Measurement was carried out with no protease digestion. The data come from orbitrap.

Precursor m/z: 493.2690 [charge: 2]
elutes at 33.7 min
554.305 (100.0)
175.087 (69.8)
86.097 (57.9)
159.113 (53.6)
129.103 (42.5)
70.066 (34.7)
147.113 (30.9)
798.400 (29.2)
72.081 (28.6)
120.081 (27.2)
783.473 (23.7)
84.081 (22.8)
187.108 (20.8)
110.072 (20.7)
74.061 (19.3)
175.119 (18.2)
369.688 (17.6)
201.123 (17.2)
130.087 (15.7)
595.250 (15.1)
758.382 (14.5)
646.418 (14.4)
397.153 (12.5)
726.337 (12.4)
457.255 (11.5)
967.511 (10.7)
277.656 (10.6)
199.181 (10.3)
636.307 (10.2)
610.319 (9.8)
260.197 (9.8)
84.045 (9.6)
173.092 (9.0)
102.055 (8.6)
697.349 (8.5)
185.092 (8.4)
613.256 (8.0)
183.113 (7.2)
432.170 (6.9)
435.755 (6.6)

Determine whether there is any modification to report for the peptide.
No, there is none to report.

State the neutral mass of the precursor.
Neutral mass: 984.523 Da; formula: (m/z − 1.00728) × 2.

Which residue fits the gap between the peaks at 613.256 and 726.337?
With a residue mass of 113.084, leucine or isoleucine (L/I) matches the gap of 113.081.

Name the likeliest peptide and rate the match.
DSHSSVILK
Chance of being right: 0.99

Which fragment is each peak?
- 72.081: Imm-V
- 84.081: Imm-K-NH3
- 86.097: Imm-L/I
- 110.072: Imm-H
- 129.103: y1-H2O
- 130.087: y1-NH3
- 147.113: y1
- 260.197: y2
- 435.755: y8++
- 595.250: b6-H2O
- 613.256: b6
- 646.418: y6
- 726.337: b7
- 783.473: y7

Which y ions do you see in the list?
y1, y2, y6, y7 and y8.